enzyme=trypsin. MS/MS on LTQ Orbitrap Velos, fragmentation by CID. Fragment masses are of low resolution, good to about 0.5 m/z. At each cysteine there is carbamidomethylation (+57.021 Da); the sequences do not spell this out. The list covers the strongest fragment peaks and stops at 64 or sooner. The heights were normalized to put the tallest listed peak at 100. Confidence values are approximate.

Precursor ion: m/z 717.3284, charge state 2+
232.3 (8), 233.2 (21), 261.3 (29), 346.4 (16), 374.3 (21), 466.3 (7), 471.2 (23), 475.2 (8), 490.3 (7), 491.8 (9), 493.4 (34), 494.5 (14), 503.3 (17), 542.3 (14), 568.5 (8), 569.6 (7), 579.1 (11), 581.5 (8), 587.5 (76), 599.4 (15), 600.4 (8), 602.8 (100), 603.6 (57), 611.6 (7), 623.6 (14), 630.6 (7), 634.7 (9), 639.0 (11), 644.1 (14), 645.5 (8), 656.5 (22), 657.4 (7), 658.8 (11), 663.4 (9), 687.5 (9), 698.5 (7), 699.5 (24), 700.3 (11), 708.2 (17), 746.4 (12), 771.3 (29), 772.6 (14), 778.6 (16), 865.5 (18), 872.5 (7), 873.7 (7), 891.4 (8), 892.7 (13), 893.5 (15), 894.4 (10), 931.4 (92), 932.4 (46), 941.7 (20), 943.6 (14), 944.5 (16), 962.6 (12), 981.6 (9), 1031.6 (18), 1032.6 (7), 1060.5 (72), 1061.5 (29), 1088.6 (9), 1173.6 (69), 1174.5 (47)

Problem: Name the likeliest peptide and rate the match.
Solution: FILECDYFNGR (firm, 99%)

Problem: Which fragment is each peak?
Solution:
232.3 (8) y2, 233.2 (21) a2, 261.3 (29) b2, 346.4 (16) y3 or a3, 374.3 (21) b3, 466.3 (7) y7++, 471.2 (23) n/a, 475.2 (8) y4-H2O or a4, 490.3 (7) n/a, 491.8 (9) n/a, 493.4 (34) y4, 494.5 (14) y4 isotope, 503.3 (17) b4, 542.3 (14) n/a, 568.5 (8) n/a, 569.6 (7) n/a, 579.1 (11) n/a, 581.5 (8) n/a, 587.5 (76) y9++, 599.4 (15) n/a, 600.4 (8) n/a, 602.8 (100) n/a, 603.6 (57) n/a, 611.6 (7) n/a, 623.6 (14) n/a, 630.6 (7) n/a, 634.7 (9) n/a, 639.0 (11) n/a, 644.1 (14) y10++, 645.5 (8) b5-H2O, 656.5 (22) y5, 657.4 (7) y5 isotope, 658.8 (11) n/a, 663.4 (9) b5, 687.5 (9) n/a, 698.5 (7) n/a, 699.5 (24) n/a, 700.3 (11) n/a, 708.2 (17) n/a, 746.4 (12) n/a, 771.3 (29) y6, 772.6 (14) n/a, 778.6 (16) b6, 865.5 (18) n/a, 872.5 (7) n/a, 873.7 (7) n/a, 891.4 (8) n/a, 892.7 (13) n/a, 893.5 (15) n/a, 894.4 (10) n/a, 931.4 (92) y7, 932.4 (46) y7 isotope, 941.7 (20) b7, 943.6 (14) n/a, 944.5 (16) n/a, 962.6 (12) n/a, 981.6 (9) n/a, 1031.6 (18) n/a, 1032.6 (7) n/a, 1060.5 (72) y8, 1061.5 (29) y8 isotope, 1088.6 (9) b8, 1173.6 (69) y9, 1174.5 (47) y9 isotope

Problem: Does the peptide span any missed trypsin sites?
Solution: No missed cleavages.

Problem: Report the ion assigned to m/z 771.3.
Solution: m/z 771.3 represents y6, namely the last 6 residues (DYFNGR), charge 1+.

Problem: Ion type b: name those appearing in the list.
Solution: b2, b3, b4, b5, b6, b7 and b8.

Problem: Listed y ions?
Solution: y2, y4, y5, y6, y7, y8, y9 and y10.